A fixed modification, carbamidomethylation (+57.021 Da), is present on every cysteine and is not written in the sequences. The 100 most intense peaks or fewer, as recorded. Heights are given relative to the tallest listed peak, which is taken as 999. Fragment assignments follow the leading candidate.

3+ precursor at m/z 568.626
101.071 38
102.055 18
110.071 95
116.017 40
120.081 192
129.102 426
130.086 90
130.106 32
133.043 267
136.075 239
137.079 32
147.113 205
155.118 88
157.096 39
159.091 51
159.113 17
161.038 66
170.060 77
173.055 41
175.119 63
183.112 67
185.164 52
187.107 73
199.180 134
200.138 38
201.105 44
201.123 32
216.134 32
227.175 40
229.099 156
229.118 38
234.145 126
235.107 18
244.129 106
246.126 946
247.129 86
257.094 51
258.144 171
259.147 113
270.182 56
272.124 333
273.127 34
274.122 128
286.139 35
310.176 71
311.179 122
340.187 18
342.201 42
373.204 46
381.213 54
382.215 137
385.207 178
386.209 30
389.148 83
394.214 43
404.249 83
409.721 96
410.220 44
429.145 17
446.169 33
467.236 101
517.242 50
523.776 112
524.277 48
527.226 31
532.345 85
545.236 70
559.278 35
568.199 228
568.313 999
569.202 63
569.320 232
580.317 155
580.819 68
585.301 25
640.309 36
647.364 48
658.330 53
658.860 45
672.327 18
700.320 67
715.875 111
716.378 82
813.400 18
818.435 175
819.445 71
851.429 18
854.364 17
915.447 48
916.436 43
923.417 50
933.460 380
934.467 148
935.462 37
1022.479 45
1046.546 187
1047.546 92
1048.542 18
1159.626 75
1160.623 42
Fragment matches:
147.113: y1 +K
234.145: y2 +S
404.249: y4 +GI
532.345: y5 +K
647.364: y6 +D
381.213: y7(2+) +N
818.435: y8 +G
409.721: y8(2+)
933.460: y9 +D
467.236: y9(2+)
1046.546: y10 +I
523.776: y10(2+)
1159.626: y11 +L
580.317: y11(2+)
715.875: y14(2+) +DGV
274.122: b2 +CL
389.148: b3 +D
446.169: b4 +G
545.236: b5 +V
129.102: y1-H2O
130.086: y1-NH3
216.134: y2-H2O
915.447: y9-H2O
916.436: y9-NH3
527.226: b5-H2O
640.309: b6-H2O
133.043: a1
246.126: a2
517.242: a5
157.096: internal GV
173.055: internal DG
183.112: internal IS-H2O
199.180: internal LI-CO
201.123: internal IS
227.175: internal LI
229.118: internal LD
244.129: internal DK
258.144: internal GIS
270.182: internal GVL
272.124: internal DGV
286.139: internal LDG
342.201: internal LID
385.207: internal LDGV
130.106: y1-H2O+i
247.129: a2+i
273.127: internal DGV+i
386.209: internal LDGV+i
410.220: y8(2+)+i
524.277: y10(2+)+i
580.819: y11(2+)+i
716.378: y14(2+)+i
819.445: y8+i
934.467: y9+i
935.462: y9+2i
1047.546: y10+i
1048.542: y10+2i
1160.623: y11+i
Likeliest peptide: CLDGVLIDGNDKGISK (confidence 99%)
Modifications: only the fixed ones
Theoretical neutral mass: 1702.8560 Da
Source protein: SET domain-containing protein 9 (SETD9, Q8NE22)
Measured neutral mass: 1702.856 Da
Order not shown by the fragments: C1-L2, G13-I14

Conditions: Sample source (organism): Homo sapiens. Sample conditions: material: ejaculated spermatozoa. The enzyme used for digestion was trypsin. How were the ions fragmented? By HCD.